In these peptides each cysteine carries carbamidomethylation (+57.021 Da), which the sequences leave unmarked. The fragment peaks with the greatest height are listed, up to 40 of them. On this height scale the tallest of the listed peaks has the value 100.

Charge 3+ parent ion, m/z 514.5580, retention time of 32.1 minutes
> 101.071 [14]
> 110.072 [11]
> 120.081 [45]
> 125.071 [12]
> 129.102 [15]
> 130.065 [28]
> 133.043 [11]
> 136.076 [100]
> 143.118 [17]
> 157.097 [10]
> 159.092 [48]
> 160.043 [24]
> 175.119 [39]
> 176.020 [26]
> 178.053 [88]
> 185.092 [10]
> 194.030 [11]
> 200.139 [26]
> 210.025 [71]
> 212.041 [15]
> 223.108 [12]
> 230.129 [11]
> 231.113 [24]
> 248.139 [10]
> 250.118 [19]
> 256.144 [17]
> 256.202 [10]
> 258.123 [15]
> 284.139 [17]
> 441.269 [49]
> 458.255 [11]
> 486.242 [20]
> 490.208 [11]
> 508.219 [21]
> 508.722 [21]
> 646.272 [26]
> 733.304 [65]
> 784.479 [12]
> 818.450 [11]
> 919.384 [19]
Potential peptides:
1. QFYSPWSCSSHR | firm
Calculated mass: 1540.6517 Da | Error: +0.3 ppm | Bonds covered: 6 of 11 | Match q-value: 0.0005 | Observed mass: 1540.652 Da | Order not shown by the fragments: Q1-S4, S9-H11
Marked peaks: y1 175.119, y4 486.242, y5 646.272, y6 733.304, y7 919.384, y8++ 508.722, b2-H2O 258.123, b4-H2O 508.219, a1 101.071, a2 248.139, int(SP-CO) 157.097, int(SP) 185.092, int(PW-CO) 256.144, int(PW) 284.139, Imm-H 110.072, Imm-F 120.081, Imm-C(cam) 133.043, Imm-Y 136.076, Imm-W 159.092

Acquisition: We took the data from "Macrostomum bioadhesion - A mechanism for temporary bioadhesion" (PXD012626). Source organism: Macrostomum lignano. Conditions of this sample: strain: DV1; material: adhesive footprints. Digest: trypsin. Instrument used: Q Exactive. Fragmentation used: HCD.